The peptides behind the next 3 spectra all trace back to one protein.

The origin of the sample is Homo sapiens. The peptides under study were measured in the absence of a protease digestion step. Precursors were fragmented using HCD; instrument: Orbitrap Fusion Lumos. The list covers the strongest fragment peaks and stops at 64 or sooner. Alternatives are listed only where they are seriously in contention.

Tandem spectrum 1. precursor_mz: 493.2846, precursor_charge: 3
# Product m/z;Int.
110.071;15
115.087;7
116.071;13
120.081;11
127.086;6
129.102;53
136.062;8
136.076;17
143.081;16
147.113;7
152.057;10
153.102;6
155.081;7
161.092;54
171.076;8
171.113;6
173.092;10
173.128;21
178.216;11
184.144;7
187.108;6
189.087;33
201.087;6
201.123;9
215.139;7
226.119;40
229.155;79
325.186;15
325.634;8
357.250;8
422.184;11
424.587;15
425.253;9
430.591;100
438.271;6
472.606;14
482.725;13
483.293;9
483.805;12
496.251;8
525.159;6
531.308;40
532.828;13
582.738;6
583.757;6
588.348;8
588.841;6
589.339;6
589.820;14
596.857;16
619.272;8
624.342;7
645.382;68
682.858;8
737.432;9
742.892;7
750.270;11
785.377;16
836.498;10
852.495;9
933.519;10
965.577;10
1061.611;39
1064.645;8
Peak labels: y2+ at 229.16, y3+ at 357.25, y7+ at 852.50, y8+ at 965.58, y8++ at 483.29, y9+ at 1064.65, y9++ at 532.83, y10++ at 596.86, y11++ at 645.38, y11+++ at 430.59, b2+ at 189.09, y10-NH3++ at 588.35, b2-H2O+ at 171.08, a2+ at 161.09, PQV internal at 325.19, PQVI internal at 438.27, KETH internal at 496.25, imm. H at 110.07
Best match: TSPQVIKETHKPL
Posterior probability: 99%

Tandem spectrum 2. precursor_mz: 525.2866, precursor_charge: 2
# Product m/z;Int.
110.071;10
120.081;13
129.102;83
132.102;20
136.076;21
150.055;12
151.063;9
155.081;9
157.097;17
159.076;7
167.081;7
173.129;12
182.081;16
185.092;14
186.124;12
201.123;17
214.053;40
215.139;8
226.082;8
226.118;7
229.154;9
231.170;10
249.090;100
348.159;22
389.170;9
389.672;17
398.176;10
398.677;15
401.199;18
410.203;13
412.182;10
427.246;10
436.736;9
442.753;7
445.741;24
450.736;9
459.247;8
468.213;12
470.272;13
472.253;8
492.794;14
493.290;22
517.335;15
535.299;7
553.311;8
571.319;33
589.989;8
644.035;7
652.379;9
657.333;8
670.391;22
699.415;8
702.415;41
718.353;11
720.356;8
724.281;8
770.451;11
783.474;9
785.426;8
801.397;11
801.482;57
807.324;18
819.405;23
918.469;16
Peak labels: y1+ at 132.10, y2+ at 231.17, y5+ at 517.34, y7+ at 702.42, y8+ at 801.48, b2+ at 249.09, b3+ at 348.16, b7+ at 718.35, b8+ at 819.41, b8++ at 410.20, b9+ at 918.47, y8-H2O+ at 783.47, b2-CH4SO+ at 185.09, b8-H2O+ at 801.40, b8-H2O++ at 401.20, b9-H2O++ at 450.74, precursor-CH4SO++ at 493.29
Best match: TM(+15.99)VGQGKTVI
Posterior probability: 99%

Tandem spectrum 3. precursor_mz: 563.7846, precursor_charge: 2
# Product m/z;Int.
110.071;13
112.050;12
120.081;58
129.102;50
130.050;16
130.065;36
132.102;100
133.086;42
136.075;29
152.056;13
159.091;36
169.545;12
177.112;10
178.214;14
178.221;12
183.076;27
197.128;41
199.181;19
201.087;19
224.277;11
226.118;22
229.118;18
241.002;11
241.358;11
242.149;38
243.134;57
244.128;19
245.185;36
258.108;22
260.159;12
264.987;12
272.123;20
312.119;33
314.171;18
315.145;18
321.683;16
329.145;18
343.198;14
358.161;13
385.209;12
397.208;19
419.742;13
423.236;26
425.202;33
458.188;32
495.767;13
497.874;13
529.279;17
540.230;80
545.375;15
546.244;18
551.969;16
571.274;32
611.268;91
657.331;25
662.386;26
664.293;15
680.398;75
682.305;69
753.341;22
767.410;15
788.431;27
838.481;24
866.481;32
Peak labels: y1+ at 132.10, y2+ at 245.19, b2+ at 183.08, b3+ at 312.12, b4+ at 425.20, b5+ at 540.23, b6+ at 611.27, b7+ at 682.31, b8+ at 753.34, b7-H2O+ at 664.29, a4+ at 397.21, DAA internal at 258.11, AAE internal at 272.12, AEI internal at 314.17, DAAA internal at 329.15, EID internal at 358.16, AAEL internal at 385.21
Best match: (-17.03)-QAEIDAAAELI
Posterior probability: 99%

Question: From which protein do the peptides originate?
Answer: Delta-1-pyrroline-5-carboxylate dehydrogenase, mitochondrial (ALDH4A1, P30038).

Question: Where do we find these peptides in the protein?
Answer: TMVGQGKTVI (147-156), QAEIDAAAELI (157-167), TSPQVIKETHKPL (542-554).

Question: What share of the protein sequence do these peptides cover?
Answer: The sequence coverage is 34 of 563 residues, equal to 6%.